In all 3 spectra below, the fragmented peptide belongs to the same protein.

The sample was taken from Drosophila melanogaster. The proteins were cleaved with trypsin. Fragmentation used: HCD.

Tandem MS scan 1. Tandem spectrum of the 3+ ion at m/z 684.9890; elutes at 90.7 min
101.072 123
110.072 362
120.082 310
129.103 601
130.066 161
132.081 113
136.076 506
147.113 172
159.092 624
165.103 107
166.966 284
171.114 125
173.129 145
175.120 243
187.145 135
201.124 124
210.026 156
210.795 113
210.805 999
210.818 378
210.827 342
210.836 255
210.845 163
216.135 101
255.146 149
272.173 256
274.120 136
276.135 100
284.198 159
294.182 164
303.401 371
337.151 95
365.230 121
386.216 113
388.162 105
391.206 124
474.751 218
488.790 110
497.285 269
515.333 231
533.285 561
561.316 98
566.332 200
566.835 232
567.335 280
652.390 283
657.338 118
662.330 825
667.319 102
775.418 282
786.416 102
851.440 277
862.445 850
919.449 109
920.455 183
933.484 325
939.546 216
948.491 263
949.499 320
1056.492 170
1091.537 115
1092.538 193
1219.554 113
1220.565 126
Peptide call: WSNVKEDC[Carbamidomethyl]TASLEFNPR
Assignment confidence: 99%
Peak assignments:
120.082  F immonium
159.092  W immonium
175.120  y1
255.146  y2-NH3
272.173  y2
274.120  b2
386.216  y3
388.162  b3
533.285  y4
662.330  y5
775.418  y6
862.445  y7
933.484  y8

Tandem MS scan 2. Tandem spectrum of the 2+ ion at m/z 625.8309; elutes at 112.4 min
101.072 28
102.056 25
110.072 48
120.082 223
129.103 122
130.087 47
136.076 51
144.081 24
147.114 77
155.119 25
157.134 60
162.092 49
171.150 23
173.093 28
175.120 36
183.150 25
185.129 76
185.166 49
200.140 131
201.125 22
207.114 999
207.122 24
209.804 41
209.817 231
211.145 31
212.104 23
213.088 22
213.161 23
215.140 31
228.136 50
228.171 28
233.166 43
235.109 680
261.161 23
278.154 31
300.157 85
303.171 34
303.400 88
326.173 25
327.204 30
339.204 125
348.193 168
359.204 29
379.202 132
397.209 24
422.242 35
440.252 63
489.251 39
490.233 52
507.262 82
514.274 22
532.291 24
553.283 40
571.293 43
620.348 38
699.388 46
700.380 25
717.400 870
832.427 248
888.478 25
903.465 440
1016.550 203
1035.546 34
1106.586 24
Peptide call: SFIADPLQTMK
Assignment confidence: 99%
Peak assignments:
101.072  Q immonium
120.082  F immonium
129.103  y1-H2O
130.087  y1-NH3
147.114  y1
157.134  int(IA-CO)
183.150  int(PL-CO)
185.129  int(IA)
207.114  a2
211.145  int(PL)
213.088  int(DP)
233.166  int(FI-CO)
235.109  b2
261.161  int(FI)
278.154  y2
300.157  int(IAD)
326.173  int(DPL)
339.204  int(PLQ)
348.193  b3
359.204  y6^2
379.202  y3
397.209  int(IADP)
440.252  int(PLQT)
489.251  y4-H2O
490.233  y4-NH3
507.262  y4
571.293  int(PLQTM)
620.348  y5
699.388  y6-H2O
700.380  y6-NH3
717.400  y6
832.427  y7
903.465  y8
1016.550  y9

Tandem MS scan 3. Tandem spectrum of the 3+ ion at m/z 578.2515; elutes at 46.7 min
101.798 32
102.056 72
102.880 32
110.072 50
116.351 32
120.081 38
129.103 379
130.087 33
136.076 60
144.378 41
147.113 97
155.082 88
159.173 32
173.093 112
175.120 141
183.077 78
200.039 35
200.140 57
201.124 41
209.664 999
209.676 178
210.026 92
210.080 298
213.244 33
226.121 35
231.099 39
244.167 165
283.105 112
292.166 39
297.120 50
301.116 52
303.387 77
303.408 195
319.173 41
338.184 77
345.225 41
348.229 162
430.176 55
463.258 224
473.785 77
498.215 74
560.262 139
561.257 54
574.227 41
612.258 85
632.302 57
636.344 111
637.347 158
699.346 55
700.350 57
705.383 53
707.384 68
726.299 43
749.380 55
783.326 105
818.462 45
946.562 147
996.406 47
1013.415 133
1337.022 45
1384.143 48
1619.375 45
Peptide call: EANNYKTEGNNC[Carbamidomethyl]YR
Assignment confidence: 99%
Peak assignments:
102.056  a1
136.076  Y immonium
173.093  a2
175.120  y1
183.077  b2-H2O
297.120  b3-H2O
338.184  y2
498.215  y3
574.227  b5-H2O
612.258  y4
726.299  y5
783.326  y6
1013.415  y8

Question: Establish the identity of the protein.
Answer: RE66761p (Tom70, Q8MT29).

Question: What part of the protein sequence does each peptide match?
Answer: EANNYKTEGNNCYR (89-102), WSNVKEDCTASLEFNPR (145-161), SFIADPLQTMK (239-249).

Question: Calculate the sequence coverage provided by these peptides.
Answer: 7% of the protein: 42 of 589 residues.